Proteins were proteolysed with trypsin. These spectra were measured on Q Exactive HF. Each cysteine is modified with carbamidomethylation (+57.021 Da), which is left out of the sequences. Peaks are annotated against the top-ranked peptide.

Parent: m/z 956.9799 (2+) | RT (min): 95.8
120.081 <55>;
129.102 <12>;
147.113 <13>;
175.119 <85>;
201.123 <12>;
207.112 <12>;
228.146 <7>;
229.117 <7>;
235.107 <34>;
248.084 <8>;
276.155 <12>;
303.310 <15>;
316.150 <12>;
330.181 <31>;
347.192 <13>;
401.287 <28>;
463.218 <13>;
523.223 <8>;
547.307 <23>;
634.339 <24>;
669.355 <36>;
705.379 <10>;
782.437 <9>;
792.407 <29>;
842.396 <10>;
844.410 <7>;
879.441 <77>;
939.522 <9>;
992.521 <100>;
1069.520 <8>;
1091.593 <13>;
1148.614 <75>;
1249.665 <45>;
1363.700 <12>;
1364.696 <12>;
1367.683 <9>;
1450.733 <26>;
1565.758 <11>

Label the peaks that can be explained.
120.08 -> Imm-F, 129.10 -> y1-H2O, 147.11 -> y1, 201.12 -> internal-SL, 207.11 -> a2, 229.12 -> internal-LD, 235.11 -> b2, 276.16 -> y2, 316.15 -> internal-SLD, 330.18 -> b3-H2O, 347.19 -> y3, 463.22 -> b4, 547.31 -> y5, 634.34 -> y6, 705.38 -> y7, 792.41 -> y8, 879.44 -> y9, 992.52 -> y10, 1091.59 -> y11, 1148.61 -> y12, 1249.67 -> y13, 1363.70 -> y14, 1364.70 -> y14 13C, 1450.73 -> y15, 1565.76 -> y16

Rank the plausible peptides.
FSLDSNTGVLSSASSLAEK
P(correct): 99%

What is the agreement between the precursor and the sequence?
The error is +1.4 ppm, given a calculated m/z of 956.9786.

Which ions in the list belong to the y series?
y1, y2, y3, y5, y6, y7, y8, y9, y10, y11, y12, y13, y14, y15 and y16.

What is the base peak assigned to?
The annotation at m/z 992.521 is y10, which stands for the last 10 residues (LSSASSLAEK), charge 1+.

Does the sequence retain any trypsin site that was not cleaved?
No.